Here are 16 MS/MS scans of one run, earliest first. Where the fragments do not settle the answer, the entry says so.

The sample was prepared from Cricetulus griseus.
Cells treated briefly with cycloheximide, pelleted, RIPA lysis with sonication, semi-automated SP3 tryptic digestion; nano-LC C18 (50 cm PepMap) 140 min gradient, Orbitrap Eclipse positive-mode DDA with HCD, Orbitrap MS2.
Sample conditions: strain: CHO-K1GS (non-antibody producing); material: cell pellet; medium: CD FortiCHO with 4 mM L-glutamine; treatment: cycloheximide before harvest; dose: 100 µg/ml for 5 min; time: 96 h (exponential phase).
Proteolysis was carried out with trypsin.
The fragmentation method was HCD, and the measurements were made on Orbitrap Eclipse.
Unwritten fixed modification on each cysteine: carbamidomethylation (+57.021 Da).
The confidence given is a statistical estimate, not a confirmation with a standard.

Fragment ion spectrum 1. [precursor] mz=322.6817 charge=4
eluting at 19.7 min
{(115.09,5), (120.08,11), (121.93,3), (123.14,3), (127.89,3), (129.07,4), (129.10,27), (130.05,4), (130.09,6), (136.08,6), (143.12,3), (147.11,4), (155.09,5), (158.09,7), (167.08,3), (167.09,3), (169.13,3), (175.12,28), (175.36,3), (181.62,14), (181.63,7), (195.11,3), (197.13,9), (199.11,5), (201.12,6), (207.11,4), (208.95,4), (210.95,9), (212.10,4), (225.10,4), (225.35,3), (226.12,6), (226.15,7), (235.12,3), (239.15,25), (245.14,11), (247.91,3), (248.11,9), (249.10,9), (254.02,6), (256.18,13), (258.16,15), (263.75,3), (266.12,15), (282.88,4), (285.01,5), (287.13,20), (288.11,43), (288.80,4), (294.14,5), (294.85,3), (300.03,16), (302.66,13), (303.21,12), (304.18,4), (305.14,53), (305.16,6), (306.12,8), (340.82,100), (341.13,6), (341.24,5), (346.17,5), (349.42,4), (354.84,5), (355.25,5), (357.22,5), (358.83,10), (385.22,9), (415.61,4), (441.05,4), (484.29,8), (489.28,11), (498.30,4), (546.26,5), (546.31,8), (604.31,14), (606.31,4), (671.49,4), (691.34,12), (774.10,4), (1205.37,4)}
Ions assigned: none made
Peptide: unidentified
Precursor neutral mass: 1286.698 Da

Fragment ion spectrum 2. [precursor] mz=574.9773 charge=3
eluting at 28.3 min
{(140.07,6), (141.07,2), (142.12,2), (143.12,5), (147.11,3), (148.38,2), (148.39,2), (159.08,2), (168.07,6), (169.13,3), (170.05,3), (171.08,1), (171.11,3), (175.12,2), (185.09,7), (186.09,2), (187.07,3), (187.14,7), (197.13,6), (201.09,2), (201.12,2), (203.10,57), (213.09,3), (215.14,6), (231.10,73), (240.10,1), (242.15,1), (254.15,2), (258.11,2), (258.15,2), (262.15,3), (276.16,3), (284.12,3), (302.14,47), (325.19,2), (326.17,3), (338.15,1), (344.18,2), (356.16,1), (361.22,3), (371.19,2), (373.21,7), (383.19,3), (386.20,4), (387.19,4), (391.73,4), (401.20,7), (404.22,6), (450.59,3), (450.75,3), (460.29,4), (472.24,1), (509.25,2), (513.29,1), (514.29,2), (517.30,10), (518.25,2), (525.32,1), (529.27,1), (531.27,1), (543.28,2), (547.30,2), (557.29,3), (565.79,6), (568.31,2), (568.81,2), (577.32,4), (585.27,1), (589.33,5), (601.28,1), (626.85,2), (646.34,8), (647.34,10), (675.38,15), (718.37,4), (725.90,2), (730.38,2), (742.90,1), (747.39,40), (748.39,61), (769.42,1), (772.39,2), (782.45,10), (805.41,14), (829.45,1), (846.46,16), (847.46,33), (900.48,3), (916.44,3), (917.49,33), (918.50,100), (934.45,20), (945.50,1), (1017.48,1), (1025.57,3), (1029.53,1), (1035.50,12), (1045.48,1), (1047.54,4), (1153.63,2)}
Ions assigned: 175.12 (y1 +R), 782.45 (y7), 391.73 (y7^2), 1025.57 (y10 +GSV), 513.29 (y10^2), 1153.63 (y11 +Q), 577.32 (y11^2), 626.85 (y12^2 +V), 675.38 (y13^2 +P), 725.90 (y14^2 +T), 769.42 (y15^2 +S), 186.09 (b3 +GGA), 568.31 (y11-H2O^2), 568.81 (y11-NH3^2), 356.16 (b5-H2O)
Peptide: GGASTPVQGSVPEGKPVR (confidence 90%)
PTMs: none; Formula: C73H123N23O25; Intensity explained: 7%; Precursor neutral mass: 1721.910 Da
Apparently also in the isolation window: TEAVTEIQEK/2 at m/z 574.30, with 147.11 (y1), 231.10 (b2), 276.16 (y2), 302.14 (b3), 401.20 (b4), 404.22 (y3), 517.30 (y4), 646.34 (y5), 747.39 (y6), 846.46 (y7), 917.49 (y8)

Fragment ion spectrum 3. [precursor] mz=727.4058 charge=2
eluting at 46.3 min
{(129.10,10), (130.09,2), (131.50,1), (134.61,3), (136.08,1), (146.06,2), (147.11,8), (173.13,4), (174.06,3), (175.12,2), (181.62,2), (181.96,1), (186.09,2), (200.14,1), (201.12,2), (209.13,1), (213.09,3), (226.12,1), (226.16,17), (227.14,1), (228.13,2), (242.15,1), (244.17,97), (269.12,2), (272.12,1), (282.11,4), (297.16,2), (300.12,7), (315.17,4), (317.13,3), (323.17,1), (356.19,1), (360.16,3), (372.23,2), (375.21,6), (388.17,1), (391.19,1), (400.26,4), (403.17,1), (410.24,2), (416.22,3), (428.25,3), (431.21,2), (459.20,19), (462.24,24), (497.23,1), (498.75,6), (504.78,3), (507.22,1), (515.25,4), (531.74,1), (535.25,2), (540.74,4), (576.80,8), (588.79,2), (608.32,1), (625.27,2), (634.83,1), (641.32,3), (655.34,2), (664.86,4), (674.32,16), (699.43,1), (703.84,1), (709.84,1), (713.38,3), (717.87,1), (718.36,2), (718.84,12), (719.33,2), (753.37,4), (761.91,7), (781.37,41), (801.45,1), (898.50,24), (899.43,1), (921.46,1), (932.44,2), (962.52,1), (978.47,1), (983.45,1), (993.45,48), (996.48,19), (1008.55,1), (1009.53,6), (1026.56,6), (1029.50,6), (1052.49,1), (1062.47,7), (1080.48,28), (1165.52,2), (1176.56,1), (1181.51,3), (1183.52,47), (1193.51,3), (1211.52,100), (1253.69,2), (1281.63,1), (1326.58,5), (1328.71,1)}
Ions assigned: 147.11 (y1 +K), 244.17 (y2 +P), 372.23 (y3 +Q), 801.45 (y7), 898.50 (y8 +P), 1026.56 (y9 +Q), 1253.69 (y12 +GGI), 201.12 (b2 +SL), 315.17 (b4 +GG), 428.25 (b5 +I), 129.10 (y1-H2O), 130.09 (y1-NH3), 226.16 (y2-H2O), 227.14 (y2-NH3), 1008.55 (y9-H2O), 1009.53 (y9-NH3), 504.78 (y9-H2O^2), 297.16 (b4-H2O), 410.24 (b5-H2O), 173.13 (a2), 400.26 (a5), 228.13 (internal LGG), 356.19 (internal GGIQ), 655.34 (internal PSQTIQ)
Peptide: SLGGIQPSQTIQPK (confidence 99%)
PTMs: none; Formula: C63H108N18O21; Intensity explained: 28%; Precursor neutral mass: 1452.797 Da

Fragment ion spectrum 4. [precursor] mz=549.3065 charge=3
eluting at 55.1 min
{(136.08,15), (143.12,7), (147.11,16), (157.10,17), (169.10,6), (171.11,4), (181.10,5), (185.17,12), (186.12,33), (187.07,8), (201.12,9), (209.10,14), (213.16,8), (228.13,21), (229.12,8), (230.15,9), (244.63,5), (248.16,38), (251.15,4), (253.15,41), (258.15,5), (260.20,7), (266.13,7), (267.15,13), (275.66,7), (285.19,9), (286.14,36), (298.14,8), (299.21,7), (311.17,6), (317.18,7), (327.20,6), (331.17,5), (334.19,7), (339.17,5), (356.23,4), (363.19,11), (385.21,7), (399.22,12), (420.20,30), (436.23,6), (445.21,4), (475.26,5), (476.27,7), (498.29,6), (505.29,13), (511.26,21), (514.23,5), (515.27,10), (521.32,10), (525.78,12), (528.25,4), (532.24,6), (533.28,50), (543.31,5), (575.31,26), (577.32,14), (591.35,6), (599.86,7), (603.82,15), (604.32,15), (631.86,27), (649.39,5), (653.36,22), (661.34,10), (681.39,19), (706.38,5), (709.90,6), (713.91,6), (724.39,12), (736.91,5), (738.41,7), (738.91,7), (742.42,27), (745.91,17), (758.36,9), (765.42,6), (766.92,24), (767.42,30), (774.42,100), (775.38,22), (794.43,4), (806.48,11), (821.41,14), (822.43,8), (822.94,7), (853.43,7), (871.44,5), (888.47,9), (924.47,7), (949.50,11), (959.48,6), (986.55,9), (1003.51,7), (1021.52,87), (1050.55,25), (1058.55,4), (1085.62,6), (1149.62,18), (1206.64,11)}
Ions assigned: none made
Peptide: unknown
Precursor neutral mass: 1644.898 Da
Several fragments fit a peptide of similar m/z: AHGPGLQGGLVGKPAEFTIDTK/4 at m/z 549.05, with 147.11 (y1), 209.10 (b2), 248.16 (y2), 266.13 (b3), 363.19 (y3), 420.20 (b5), 476.27 (y4), 533.28 (b6), 577.32 (y5), 661.34 (b7), 724.39 (y6), 775.38 (b9), 853.43 (y7), 888.47 (b10), 924.47 (y8), 1021.52 (y9), 1149.62 (y10), 1206.64 (y11)

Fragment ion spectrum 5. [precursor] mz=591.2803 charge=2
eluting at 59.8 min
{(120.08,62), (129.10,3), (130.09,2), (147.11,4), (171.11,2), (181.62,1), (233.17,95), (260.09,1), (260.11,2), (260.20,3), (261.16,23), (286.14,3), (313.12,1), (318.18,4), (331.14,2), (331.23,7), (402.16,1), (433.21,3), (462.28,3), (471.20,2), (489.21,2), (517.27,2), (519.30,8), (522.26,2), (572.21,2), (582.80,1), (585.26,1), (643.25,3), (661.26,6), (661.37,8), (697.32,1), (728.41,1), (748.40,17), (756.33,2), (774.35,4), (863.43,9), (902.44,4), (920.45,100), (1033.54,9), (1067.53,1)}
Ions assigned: none made
Peptide: no reliable match
Precursor neutral mass: 1180.546 Da
Several fragments fit a peptide of similar m/z: FLGDSAAGMAIK/2 at m/z 590.81, with 147.11 (y1), 260.20 (y2), 261.16 (b2), 318.18 (b3), 331.23 (y3), 433.21 (b4), 462.28 (y4), 519.30 (y5), 661.37 (y7), 748.40 (y8), 863.43 (y9), 920.45 (y10), 1033.54 (y11)

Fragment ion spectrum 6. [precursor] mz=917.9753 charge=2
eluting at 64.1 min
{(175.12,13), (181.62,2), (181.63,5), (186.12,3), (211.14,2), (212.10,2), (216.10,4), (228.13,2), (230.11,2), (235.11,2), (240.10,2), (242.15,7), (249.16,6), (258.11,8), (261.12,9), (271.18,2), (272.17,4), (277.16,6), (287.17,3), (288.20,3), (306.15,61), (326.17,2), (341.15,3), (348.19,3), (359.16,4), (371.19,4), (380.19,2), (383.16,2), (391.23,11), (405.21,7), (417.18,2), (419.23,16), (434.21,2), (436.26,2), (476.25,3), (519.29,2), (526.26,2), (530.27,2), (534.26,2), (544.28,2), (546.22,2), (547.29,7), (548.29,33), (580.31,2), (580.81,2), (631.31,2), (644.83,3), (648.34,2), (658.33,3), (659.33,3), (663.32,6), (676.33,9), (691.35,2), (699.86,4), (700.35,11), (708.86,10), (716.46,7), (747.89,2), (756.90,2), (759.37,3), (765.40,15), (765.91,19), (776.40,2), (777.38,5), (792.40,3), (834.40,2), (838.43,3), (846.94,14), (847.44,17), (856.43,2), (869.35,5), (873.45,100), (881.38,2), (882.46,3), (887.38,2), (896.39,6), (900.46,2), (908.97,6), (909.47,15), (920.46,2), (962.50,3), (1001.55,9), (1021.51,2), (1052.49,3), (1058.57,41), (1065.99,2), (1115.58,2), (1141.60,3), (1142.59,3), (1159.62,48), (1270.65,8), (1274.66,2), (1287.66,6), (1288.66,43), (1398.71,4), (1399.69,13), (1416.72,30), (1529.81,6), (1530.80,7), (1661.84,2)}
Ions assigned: 175.12 (y1 +R), 288.20 (y2 +L), 548.29 (y4 +EM), 663.32 (y5 +D), 776.40 (y6 +L), 873.45 (y7 +P), 1001.55 (y8 +K), 1058.57 (y9 +G), 1159.62 (y10 +T), 580.31 (y10^2), 1288.66 (y11 +E), 644.83 (y11^2), 1529.81 (y13 +LQ), 765.40 (y13^2), 846.94 (y14^2 +Y), 882.46 (y15^2 +A), 306.15 (b3 +AAY), 419.23 (b4 +L), 547.29 (b5 +Q), 676.33 (b6 +E), 777.38 (b7 +T), 834.40 (b8 +G), 962.50 (b9 +K), 1287.66 (b12 +PLD), 271.18 (y2-NH3), 856.43 (y7-NH3), 1141.60 (y10-H2O), 1142.59 (y10-NH3), 838.43 (y14-NH3^2), 658.33 (b6-H2O), 759.37 (b7-H2O), 699.86 (b13-H2O^2), 391.23 (a4), 519.29 (a5), 648.34 (a6), 908.97 (p-H2O^2), 909.47 (p-NH3^2), 186.12 (internal GK), 211.14 (internal PL), 230.11 (internal QE-CO), 235.11 (internal AY), 240.10 (internal QE-H2O), 242.15 (internal LQ), 249.16 (internal YL-CO), 258.11 (internal QE), 277.16 (internal YL), 287.17 (internal TGK), 326.17 (internal PLD), 341.15 (internal QET-H2O), 348.19 (internal AYL), 359.16 (internal QET), 371.19 (internal LQE), 405.21 (internal YLQ), 476.25 (internal AYLQ), 534.26 (internal YLQE), 580.81 (y10^2 M+1), 765.91 (y13^2 M+1), 847.44 (y14^2 M+1), 1530.80 (y13 M+1)
Peptide: AAYLQETGKPLDEMLR (confidence 99%)
PTMs: none; Formula: C80H131N21O26S; Intensity explained: 78%; Precursor neutral mass: 1833.936 Da

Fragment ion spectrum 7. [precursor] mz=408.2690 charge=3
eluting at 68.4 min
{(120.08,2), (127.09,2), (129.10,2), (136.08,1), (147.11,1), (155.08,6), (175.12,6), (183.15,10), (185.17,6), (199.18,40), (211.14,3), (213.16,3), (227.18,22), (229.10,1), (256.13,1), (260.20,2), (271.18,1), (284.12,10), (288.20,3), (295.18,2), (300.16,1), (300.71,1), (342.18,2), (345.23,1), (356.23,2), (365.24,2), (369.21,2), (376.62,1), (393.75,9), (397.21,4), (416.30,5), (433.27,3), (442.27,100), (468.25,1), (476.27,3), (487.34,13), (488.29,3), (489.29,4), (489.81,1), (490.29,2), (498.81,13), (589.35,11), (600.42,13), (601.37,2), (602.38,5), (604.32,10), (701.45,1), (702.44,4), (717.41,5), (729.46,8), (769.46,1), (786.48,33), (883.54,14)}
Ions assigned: 175.12 (y1 +R), 786.48 (y8), 393.75 (y8^2), 498.81 (y10^2 +PL), 227.18 (b2 +LL), 769.46 (y8-NH3), 489.81 (y10-H2O^2), 199.18 (a2)
Peptide: LLPLLLGLASGR (confidence 55%); alternatively LLLPLLGLASGR (confidence 15%)
Precursor neutral mass: 1221.785 Da

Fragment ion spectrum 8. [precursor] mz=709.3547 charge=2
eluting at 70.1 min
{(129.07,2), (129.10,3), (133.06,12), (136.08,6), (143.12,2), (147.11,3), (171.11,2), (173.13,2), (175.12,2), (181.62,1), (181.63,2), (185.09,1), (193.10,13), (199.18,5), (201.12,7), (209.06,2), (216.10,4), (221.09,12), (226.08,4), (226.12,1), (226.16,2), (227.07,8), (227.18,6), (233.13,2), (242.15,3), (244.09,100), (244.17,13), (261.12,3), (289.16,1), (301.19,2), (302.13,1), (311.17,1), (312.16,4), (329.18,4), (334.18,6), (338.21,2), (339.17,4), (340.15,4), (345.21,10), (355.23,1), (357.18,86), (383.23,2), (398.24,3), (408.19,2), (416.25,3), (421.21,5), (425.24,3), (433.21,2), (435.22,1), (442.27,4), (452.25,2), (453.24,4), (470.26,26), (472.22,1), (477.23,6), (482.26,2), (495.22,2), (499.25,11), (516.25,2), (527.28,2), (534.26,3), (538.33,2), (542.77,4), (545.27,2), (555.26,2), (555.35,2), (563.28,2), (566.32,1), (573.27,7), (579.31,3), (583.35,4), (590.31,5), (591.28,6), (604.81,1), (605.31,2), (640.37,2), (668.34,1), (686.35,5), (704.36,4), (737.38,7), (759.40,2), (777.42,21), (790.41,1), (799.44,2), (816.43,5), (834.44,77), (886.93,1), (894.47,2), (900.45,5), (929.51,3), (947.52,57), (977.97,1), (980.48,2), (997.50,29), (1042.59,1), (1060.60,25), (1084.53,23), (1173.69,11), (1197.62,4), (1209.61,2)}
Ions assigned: none made
Peptide: no peptide assigned
Precursor neutral mass: 1416.695 Da
Several fragments fit a peptide of similar m/z: DQLLLGPTYATPK/2 at m/z 708.89, with 147.11 (y1), 244.09 (b2), 244.17 (y2), 345.21 (y3), 357.18 (b3), 416.25 (y4), 470.26 (b4), 579.31 (y5), 583.35 (b5), 640.37 (b6), 777.42 (y7), 834.44 (y8), 947.52 (y9), 1060.60 (y10), 1173.69 (y11)

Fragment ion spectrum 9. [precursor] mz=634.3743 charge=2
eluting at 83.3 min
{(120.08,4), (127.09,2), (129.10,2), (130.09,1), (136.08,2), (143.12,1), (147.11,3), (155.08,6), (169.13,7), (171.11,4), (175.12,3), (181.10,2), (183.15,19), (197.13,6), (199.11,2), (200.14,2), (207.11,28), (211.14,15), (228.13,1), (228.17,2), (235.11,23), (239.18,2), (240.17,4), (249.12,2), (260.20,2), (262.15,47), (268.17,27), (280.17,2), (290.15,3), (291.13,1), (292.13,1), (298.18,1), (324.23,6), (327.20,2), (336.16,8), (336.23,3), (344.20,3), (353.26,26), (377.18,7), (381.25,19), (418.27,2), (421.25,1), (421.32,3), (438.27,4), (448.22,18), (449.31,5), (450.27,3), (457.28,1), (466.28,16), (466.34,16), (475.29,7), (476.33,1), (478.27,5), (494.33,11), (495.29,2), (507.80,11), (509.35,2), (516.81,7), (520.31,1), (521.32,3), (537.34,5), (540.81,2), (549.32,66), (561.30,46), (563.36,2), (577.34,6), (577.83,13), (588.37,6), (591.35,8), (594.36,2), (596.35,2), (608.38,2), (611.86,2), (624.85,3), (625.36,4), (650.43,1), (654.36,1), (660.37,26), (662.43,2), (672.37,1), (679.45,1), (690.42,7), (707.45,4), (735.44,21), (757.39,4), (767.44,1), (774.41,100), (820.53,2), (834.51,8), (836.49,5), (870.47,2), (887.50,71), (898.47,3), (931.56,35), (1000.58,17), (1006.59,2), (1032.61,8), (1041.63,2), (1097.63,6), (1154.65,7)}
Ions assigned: 175.12 (y1 +R), 262.15 (y2 +S), 377.18 (y3 +D), 448.22 (y4 +A), 561.30 (y5 +L), 660.37 (y6 +V), 774.41 (y7 +N), 887.50 (y8 +L), 1000.58 (y9 +L), 1097.63 (y10 +P), 549.32 (y10^2), 1154.65 (y11 +G), 577.83 (y11^2), 171.11 (b2 +LG), 268.17 (b3 +P), 381.25 (b4 +L), 494.33 (b5 +L), 608.38 (b6 +N), 707.45 (b7 +V), 820.53 (b8 +L), 1006.59 (b10 +AD), 757.39 (y7-NH3), 870.47 (y8-NH3), 540.81 (y10-NH3^2), 476.33 (b5-H2O), 591.35 (b6-NH3), 690.42 (b7-NH3), 143.12 (a2), 240.17 (a3), 353.26 (a4), 466.34 (a5), 679.45 (a7), 127.09 (internal GP-CO), 155.08 (internal GP), 183.15 (internal PL-CO), 200.14 (internal LN-CO), 211.14 (internal PL), 228.13 (internal LN), 324.23 (internal PLL), 327.20 (internal LNV), 438.27 (internal PLLN), 537.34 (internal PLLNV), 650.43 (internal PLLNVL)
Peptide: LGPLLNVLADSR (confidence 99%)
PTMs: none; Formula: C56H98N16O17; Intensity explained: 68%; Precursor neutral mass: 1266.734 Da
Apparently also in the isolation window: SFTPVFLGSALK/2 at m/z 633.86, with 147.11 (y1), 235.11 (b2), 260.20 (y2), 336.16 (b3), 418.27 (y4), 475.29 (y5), 588.37 (y6), 735.44 (y7), 834.51 (y8), 931.56 (y9), 1032.61 (y10)

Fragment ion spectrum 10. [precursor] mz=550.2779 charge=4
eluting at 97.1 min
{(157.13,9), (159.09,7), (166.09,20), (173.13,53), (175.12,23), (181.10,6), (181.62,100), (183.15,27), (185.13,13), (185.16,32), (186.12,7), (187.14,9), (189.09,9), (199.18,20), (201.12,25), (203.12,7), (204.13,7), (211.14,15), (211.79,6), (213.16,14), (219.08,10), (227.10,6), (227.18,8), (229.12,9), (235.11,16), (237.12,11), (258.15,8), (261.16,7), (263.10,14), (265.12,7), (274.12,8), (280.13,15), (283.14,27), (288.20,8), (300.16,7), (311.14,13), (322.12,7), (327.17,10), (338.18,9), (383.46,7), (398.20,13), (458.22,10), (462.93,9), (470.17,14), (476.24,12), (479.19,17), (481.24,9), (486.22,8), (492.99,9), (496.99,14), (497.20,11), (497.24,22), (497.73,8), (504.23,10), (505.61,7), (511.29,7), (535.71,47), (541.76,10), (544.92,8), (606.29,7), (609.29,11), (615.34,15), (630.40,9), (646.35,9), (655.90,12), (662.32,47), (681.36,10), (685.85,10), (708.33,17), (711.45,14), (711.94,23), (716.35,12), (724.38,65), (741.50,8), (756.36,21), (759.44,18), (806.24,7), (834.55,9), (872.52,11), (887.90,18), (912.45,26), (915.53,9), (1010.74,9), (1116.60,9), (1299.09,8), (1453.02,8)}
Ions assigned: none made
Peptide: unknown
Precursor neutral mass: 2197.082 Da

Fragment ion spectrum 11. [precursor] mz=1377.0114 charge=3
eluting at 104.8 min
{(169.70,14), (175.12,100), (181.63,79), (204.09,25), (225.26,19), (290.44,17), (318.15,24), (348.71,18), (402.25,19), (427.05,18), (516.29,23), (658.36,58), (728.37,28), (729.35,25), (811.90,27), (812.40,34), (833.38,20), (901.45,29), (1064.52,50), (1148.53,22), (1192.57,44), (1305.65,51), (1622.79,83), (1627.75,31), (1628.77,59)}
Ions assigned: none made
Peptide: none found
Precursor neutral mass: 4128.012 Da

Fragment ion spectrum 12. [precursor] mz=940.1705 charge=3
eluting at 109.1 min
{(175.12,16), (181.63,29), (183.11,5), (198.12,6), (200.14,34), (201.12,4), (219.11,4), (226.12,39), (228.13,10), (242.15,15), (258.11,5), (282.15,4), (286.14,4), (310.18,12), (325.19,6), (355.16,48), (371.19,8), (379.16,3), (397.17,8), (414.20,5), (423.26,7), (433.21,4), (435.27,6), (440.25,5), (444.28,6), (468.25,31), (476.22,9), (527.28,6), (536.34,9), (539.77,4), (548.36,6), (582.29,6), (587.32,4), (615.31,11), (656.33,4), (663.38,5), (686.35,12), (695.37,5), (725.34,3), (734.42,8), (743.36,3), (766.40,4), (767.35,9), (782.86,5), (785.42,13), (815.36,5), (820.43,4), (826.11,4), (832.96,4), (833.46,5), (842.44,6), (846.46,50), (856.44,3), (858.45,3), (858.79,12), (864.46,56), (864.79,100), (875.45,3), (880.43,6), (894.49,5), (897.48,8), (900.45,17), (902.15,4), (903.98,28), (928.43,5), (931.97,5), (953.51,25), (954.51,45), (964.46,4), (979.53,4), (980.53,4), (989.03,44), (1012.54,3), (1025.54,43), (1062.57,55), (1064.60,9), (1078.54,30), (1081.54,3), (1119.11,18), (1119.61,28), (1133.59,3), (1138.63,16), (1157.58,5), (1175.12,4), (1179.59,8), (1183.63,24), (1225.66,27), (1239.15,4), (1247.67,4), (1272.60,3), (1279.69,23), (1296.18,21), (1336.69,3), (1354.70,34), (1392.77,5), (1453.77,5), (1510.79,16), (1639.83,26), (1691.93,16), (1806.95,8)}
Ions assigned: 310.18 (y2 +YK), 423.26 (y3 +L), 536.34 (y4 +I), 766.40 (y6 +DD), 894.49 (y7 +K), 1064.60 (y9 +GL), 1279.69 (y11 +SQ), 1392.77 (y12 +I), 1691.93 (y15 +PTT), 846.46 (y15^2), 1806.95 (y16 +D), 903.98 (y16^2), 953.51 (y17^2 +V), 989.03 (y18^2 +A), 1062.57 (y19^2 +F), 1119.11 (y20^2 +L), 1183.63 (y21^2 +E), 1247.67 (y22^2 +Q), 1296.18 (y23^2 +P), 864.46 (y23^3), 902.15 (y24^3 +L), 228.13 (b2 +NL), 325.19 (b3 +P), 582.29 (b5 +QE), 695.37 (b6 +L), 842.44 (b7 +F), 1012.54 (b9 +AV), 1336.69 (b24^2), 1175.12 (y21-NH3^2), 1239.15 (y22-NH3^2), 200.14 (a2), 286.14 (internal AVD), 355.16 (internal PQE), 433.21 (internal FAVD), 468.25 (internal LPQE), 615.31 (internal PQELF), 686.35 (internal PQELFA), 864.79 (y23^3 M+1), 1119.61 (y20^2 M+1)
Peptide: NLPQELFAVDPTTISQGLKDDILYK (confidence 99%)
PTMs: none; Formula: C128H204N30O41; Intensity explained: 55%; Precursor neutral mass: 2817.490 Da
Apparently also in the isolation window: IQEGVESLAGYADIFLR/2 at m/z 941.00, with 175.12 (y1), 242.15 (b2), 371.19 (b3), 435.27 (y3), 527.28 (b5), 548.36 (y4), 656.33 (b6), 663.38 (y5), 734.42 (y6), 743.36 (b7), 856.44 (b8), 897.48 (y7), 954.51 (y8), 1025.54 (y9), 1138.63 (y10), 1225.66 (y11), 1354.70 (y12), 1453.77 (y13), 1510.79 (y14), 1639.83 (y15)

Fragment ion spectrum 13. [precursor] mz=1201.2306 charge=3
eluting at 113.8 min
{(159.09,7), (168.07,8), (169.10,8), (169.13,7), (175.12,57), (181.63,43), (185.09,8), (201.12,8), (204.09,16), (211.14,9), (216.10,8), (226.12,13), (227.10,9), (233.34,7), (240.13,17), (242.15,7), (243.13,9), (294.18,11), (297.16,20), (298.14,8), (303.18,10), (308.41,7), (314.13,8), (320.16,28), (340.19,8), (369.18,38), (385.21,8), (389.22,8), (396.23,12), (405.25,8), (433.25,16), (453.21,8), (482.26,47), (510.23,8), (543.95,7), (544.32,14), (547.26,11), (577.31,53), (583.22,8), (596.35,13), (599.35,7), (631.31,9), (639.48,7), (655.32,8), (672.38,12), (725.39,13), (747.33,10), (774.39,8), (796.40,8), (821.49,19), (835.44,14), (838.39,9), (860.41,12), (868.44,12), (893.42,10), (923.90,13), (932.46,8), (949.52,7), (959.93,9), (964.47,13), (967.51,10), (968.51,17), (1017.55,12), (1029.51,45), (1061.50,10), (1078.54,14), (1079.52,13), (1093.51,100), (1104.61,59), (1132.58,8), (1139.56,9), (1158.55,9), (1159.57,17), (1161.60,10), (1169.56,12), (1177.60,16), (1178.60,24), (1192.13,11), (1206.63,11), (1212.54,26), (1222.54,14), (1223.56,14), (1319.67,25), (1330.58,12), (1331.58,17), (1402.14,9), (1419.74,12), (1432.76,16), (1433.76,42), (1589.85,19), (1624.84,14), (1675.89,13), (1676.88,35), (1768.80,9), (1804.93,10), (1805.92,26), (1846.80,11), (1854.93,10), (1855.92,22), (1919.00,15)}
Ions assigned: none made
Peptide: unidentified
Precursor neutral mass: 3600.670 Da
Several fragments fit a peptide of similar m/z: GVYIIGSSGFDSIPADLGVLYTR/2 at m/z 1200.63, with 175.12 (y1), 320.16 (b3), 433.25 (b4), 821.49 (y7), 1104.61 (y10), 1419.74 (y13), 1854.93 (y18)

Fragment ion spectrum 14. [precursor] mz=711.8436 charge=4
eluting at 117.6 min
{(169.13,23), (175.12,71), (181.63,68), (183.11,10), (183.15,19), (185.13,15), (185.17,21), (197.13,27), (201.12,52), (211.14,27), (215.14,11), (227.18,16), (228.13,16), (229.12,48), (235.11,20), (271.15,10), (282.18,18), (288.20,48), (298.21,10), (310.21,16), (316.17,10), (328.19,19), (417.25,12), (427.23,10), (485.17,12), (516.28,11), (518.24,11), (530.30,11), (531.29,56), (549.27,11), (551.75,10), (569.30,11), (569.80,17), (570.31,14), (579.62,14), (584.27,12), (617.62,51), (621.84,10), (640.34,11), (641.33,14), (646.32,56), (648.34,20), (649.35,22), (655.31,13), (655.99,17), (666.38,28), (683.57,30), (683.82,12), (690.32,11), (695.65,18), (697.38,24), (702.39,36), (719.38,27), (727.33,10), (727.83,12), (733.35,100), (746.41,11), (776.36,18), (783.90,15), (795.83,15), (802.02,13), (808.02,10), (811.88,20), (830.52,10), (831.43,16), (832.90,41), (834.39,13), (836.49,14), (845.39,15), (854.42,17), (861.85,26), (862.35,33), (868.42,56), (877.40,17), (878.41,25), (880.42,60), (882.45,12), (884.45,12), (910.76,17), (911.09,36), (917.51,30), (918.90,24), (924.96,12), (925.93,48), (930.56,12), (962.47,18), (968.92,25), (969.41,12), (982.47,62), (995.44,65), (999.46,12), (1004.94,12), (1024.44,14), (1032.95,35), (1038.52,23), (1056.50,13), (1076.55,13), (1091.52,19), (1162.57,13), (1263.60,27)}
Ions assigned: none made
Peptide: unassigned
Precursor neutral mass: 2843.345 Da

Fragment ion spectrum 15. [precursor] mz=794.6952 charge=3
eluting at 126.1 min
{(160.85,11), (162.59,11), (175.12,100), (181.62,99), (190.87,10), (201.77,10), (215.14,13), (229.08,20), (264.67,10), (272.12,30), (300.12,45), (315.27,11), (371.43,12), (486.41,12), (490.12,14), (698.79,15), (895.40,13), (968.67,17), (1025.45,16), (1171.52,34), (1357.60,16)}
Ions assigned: none made
Peptide: no confident match
Precursor neutral mass: 2381.064 Da

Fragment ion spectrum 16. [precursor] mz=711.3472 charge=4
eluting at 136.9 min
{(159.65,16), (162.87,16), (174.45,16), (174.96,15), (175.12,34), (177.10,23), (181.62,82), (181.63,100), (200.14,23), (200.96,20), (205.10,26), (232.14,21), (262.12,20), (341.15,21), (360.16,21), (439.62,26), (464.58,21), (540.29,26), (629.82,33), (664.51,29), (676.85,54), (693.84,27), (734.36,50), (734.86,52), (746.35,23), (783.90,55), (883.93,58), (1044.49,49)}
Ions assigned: none made
Peptide: none found
Precursor neutral mass: 2841.360 Da